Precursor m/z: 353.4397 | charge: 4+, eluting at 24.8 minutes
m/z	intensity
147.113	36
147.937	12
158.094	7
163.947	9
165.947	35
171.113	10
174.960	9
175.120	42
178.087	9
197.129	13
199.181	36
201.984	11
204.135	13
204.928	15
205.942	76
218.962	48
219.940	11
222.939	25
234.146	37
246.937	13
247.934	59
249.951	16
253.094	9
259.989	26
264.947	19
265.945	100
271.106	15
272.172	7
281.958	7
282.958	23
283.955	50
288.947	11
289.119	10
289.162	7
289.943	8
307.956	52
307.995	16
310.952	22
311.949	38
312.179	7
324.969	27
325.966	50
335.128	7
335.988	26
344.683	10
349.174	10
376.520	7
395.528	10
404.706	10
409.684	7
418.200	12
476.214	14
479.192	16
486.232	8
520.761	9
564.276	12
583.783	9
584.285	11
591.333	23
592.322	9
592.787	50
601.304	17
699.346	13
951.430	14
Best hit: ILGSERPTAHDSK (98%)
Formula: C59H99N19O21
Cleavages seen: 7 of 12
Residues whose order the peaks leave open: E5-A9
Assigned peaks: 147.113 = y1 | 199.181 = a2 | 234.146 = y2 | 349.174 = y3 | 376.520 = y10^3 | 395.528 = y11^3 | 486.232 = y4 | 520.761 = y9^2 | 564.276 = y10^2 | 583.783 = y11-18^2 | 584.285 = y11-18^2 iso1 | 592.787 = y11^2

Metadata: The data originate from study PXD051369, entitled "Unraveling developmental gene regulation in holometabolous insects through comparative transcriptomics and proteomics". Sample organism: Bombyx mori. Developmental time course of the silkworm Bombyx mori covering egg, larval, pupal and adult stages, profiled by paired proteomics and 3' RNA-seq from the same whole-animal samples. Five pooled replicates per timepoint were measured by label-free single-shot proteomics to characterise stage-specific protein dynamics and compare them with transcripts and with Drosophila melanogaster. The sample: material: whole animal; time: pupa, day 3 post-pupation; stage: pupa. Protease used: trypsin. Tandem mass spectra were obtained on Orbitrap Exploris 480 by means of HCD fragmentation.